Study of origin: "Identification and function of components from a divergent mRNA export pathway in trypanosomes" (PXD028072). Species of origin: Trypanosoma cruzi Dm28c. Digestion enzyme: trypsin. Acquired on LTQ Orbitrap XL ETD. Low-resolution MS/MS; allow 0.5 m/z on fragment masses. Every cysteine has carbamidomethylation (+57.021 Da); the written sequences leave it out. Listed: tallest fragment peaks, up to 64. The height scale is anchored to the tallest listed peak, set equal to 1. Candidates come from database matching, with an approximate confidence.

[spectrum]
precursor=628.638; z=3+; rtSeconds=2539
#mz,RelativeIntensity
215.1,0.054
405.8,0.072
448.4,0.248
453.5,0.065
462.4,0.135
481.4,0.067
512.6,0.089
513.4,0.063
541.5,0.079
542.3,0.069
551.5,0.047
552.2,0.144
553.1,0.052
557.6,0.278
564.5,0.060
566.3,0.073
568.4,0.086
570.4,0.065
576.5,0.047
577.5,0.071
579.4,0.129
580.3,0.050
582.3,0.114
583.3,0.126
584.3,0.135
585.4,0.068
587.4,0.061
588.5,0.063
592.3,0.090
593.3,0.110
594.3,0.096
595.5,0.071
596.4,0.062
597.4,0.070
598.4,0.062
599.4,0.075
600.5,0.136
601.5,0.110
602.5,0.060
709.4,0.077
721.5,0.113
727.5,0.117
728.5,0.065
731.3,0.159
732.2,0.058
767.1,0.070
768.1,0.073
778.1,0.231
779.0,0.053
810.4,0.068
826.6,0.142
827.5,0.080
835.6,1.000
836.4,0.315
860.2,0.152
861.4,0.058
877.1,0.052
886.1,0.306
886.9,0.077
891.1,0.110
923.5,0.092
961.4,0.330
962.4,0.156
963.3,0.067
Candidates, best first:
- ITDIRQPVTEDMM[Oxidation]YR (0.50)
- ITDIRQPVTEDM[Oxidation]MYR (0.45)
Same sequence; the site is what is uncertain.
From protein: RRM domain-containing protein (TCDM_04390, V5B118); Position in protein: 45-59; Neutral mass: 1882.892 Da
Ions assigned, assuming the first: b2+ (215.1), b8++ (462.4), b9++ (512.6), y13+++ (557.6), b10-H2O++ (568.4), b10++ (577.5), y9++ (579.4), b5-NH3+ (582.3), b5+ (599.4), b6-H2O+ (709.4), y11++ (721.5), b6+ (727.5), b6+ isotope (728.5), y5+ (731.3), y5+ isotope (732.2), y12++ (778.1), y13-H2O++ (826.6), y13++ (835.6), y6+ (860.2), y14++ (886.1), b8+ (923.5), y7+ (961.4), y7+ isotope (962.4)